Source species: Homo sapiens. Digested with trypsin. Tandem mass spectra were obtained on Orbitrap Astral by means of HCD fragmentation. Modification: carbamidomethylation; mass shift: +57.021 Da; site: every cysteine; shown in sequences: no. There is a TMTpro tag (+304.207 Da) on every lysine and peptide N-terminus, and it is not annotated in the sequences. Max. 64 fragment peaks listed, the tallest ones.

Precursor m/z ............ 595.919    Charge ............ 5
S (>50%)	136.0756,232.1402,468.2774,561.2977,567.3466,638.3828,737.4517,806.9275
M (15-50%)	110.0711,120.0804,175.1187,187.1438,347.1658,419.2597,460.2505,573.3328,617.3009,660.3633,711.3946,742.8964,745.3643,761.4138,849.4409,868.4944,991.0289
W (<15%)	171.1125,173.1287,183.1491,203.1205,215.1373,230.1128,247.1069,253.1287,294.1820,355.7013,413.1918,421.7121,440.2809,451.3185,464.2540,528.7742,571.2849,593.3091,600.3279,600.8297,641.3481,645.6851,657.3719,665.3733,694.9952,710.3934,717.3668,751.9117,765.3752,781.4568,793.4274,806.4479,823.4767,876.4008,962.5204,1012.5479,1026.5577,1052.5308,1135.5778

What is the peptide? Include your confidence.
YVAVMPPHIGDQPLTGAYTVTLDGR
Posterior probability: 99%
Other candidates: none

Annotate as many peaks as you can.
b3 = 638.3828, y2 = 232.1402, y5 = 561.2977, b12++ = 806.9275, Imm-Y = 136.0756, b2 = 567.3466, b1 = 468.2774, b4 = 737.4517, y3 = 347.1658, y6 = 660.3633, y4 = 460.2505, y7 = 761.4138, b16++ = 991.0289, y1 = 175.1187, b11++ = 742.8964, b5 = 868.4944, int(LT-CO) = 187.1438, int(PPHIGD) = 617.3009, Imm-H = 110.0711, b15++ = 962.5204, b17++ = 1026.5577, y10 = 1052.5308, y11-H2O = 1135.5778, int(TGA) = 230.1128, int(LT) = 215.1373, int(VA) = 171.1125, b8++ M+1 = 600.8297, a1 = 440.2809, b8++ = 600.3279
Probably mixed in: NPGFEIIHGLLDR (3+, m/z 595.67): b3 = 573.3328, y6 = 710.3934, y7 = 823.4767, b5 = 849.4409